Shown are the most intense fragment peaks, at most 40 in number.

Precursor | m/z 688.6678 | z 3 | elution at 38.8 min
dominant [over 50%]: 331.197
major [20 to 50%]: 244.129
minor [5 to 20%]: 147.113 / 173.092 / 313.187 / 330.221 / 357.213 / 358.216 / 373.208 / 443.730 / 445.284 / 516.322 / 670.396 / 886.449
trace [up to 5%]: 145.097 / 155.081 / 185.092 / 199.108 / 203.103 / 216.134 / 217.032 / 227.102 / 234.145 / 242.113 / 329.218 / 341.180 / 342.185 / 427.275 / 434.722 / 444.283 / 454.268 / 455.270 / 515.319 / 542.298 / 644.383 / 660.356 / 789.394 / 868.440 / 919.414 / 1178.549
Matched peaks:
- 373.208: y3
- 173.092: b2
- 443.730: y8++
- 886.449: y8
- 147.113: y1
- 660.356: y6
- 145.097: a2
- 789.394: y7
- 1178.549: b12
- 242.113: b3-H2O
- 155.081: b2-H2O
- 434.722: y8-H2O++
- 454.268: y4-H2O
- 868.440: y8-H2O
Best candidate: ATSPPHLDGTSNPESTVPEK (0.90)
Elemental formula: C87H138N24O34
Share of listed intensity explained: 18%
From protein: Protein PML (Pml, Q60953)

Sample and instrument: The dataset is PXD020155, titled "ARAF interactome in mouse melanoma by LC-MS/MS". Taxonomy: Mus musculus. Sample conditions: strain: NRAS-mutated mouse melanoma cells; material: cultured melanoma cells; medium: HAM F-12 with 10% fetal bovine serum; extract: anti-ARAF immunoprecipitation, on-bead tryptic digest. The protease used was trypsin. MS/MS on Q Exactive HF-X, fragmentation by HCD.